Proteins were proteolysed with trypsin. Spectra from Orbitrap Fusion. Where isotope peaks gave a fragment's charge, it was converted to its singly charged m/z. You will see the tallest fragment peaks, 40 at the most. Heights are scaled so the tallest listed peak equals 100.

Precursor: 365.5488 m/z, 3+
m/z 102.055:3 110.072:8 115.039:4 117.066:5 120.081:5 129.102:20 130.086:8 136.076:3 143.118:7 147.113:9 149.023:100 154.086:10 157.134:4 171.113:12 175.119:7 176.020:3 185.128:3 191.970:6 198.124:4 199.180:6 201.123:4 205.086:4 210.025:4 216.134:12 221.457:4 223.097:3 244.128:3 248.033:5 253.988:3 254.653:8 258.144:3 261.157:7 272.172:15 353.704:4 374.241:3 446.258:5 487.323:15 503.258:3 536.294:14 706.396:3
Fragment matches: 102.06 -> immonium E | 110.07 -> immonium H | 129.10 -> y1-H2O | 130.09 -> y1-NH3 | 147.11 -> y1 | 258.14 -> y2-H2O | 353.70 -> b6++ | 446.26 -> y4 | 536.29 -> b4 | 706.40 -> b6
Putative IDs:
  LREHLGIEK [0.99]
Mods: none
Calculated monoisotopic mass: 1093.6244 Da
Precursor mass error: +0.2 ppm
Intensity explained: 22%
Bond coverage: 4 of 8
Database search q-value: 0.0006
Residues whose order the peaks leave open: L1-H4, I7-E8